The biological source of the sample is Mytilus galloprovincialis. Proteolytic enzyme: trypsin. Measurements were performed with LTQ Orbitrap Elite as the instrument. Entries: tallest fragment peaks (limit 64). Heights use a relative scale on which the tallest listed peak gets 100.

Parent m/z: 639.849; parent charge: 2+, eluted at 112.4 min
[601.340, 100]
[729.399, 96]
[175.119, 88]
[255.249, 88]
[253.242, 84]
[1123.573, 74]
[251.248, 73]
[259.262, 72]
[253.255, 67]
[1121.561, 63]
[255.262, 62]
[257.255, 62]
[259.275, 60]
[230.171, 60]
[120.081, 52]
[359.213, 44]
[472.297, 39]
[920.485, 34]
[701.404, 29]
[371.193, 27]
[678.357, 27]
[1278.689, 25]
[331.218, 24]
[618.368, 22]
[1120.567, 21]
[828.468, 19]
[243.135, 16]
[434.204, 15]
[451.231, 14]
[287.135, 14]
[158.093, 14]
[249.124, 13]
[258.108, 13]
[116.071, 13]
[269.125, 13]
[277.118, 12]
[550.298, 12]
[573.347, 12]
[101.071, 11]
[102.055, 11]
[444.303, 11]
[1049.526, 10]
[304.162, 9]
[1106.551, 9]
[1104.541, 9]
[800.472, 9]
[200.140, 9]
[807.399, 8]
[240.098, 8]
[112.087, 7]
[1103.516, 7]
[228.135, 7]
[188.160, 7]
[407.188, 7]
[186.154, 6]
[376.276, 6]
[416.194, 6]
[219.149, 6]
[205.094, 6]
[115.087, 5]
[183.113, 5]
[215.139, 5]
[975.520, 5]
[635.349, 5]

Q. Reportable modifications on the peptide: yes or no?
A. Yes. What should be reported: a TMT 6/10/11-plex tag on the N-terminus.

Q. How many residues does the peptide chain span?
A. Length: 8 residues.

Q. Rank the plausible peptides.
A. [TMT6plex]-ELEQVFER
Est. probability: 0.99
Alternative assignments: nothing close

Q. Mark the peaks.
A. Imm-Q 101.071, Imm-E 102.055, Imm-R-NH3 112.087, Imm-F 120.081, y1-NH3 158.093, y1 175.119, tag ion 230.171, y2-NH3 287.135, y2 304.162, a1 331.218, b1 359.213, LEQ internal 371.193, y3-NH3 434.204, a2 444.303, y3 451.231, b2 472.297, y4 550.298, a3 573.347, b3 601.340, y5 678.357, a4 701.404, b4 729.399, a5 800.472, y6 807.399, b5 828.468, y7 920.485, precursor 1278.689

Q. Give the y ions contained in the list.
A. y1, y2, y3, y4, y5, y6 and y7.

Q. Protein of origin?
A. MICOS complex subunit MIC60 (MGAL_10B032260, A0A8B6F587), residues 470 to 477.